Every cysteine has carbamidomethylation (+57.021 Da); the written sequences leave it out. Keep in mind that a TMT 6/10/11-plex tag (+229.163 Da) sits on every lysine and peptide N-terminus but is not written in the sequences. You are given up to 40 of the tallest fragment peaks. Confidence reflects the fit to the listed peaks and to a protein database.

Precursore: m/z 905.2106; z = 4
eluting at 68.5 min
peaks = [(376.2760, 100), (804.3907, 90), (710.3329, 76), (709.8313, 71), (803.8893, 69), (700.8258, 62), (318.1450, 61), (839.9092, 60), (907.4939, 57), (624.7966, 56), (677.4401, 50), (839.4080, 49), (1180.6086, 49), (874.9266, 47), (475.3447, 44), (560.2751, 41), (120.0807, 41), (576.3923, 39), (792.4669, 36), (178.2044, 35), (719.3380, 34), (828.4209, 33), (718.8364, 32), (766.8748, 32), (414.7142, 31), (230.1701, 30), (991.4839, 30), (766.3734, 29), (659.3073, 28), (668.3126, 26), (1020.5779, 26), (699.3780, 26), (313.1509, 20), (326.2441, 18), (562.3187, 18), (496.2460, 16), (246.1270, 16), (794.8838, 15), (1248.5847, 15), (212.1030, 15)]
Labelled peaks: y1 +K = 376.2760, y2 +V = 475.3447, y3 +T = 576.3923, y4 +T = 677.4401, y5 +D = 792.4669, y6 +D = 907.4939, y7 +L = 1020.5779, y8 +C = 1180.6086, b3 +GQF = 562.3187, b4 +H = 699.3780, b5 +E = 828.4209, b5^2 = 414.7142, b6 +Y = 991.4839, b6^2 = 496.2460, b7^2 +Q = 560.2751, b8 +E = 1248.5847, b8^2 = 624.7966, b9^2 +S = 668.3126, b10^2 +T = 718.8364, b12^2 +IG = 803.8893, b13^2 +A = 839.4080, b14^2 +A = 874.9266, b9-18^2 = 659.3073, b10-18^2 = 709.8313, b11-18^2 = 766.3734, b12-18^2 = 794.8838, immonium F = 120.0807, tag ion = 230.1701, b10-18^2 isotope = 710.3329, b10^2 isotope = 719.3380, b11-18^2 isotope = 766.8748, b12^2 isotope = 804.3907, b13^2 isotope = 839.9092
Top candidate: GQFHEYQESTIGAAFLTQTVCLDDTTVK
ID confidence: very high, 99%
Runners-up: none close
Modifications: only the fixed ones; Chemical formula: C154[13C]8H251N37[15N]2O52S; Monoisotopic mass: 3616.8125 Da; Error: +0.2 ppm; Bond coverage: 19 of 27; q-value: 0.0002; From protein: Ras-related protein Rab-5C (Rab5c, P35278); Protein positions: 44-71; Protein's organism: Mus musculus; Observed mass: 3616.813 Da; Order not shown by the fragments: G1-F3, I11-G12, F15-V20

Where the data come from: Taxon: Mus musculus. Recorded for this sample: run type: fraction series; material: liver; genotype: Hlcs floxed; time: 24 h fasted; tmt mix: eGFP-injected control and iCre-injected Hlcs liver knockout; fraction: 4. The digesting enzyme was trypsin. MS instrument: Orbitrap Fusion Lumos | fragmentation: HCD.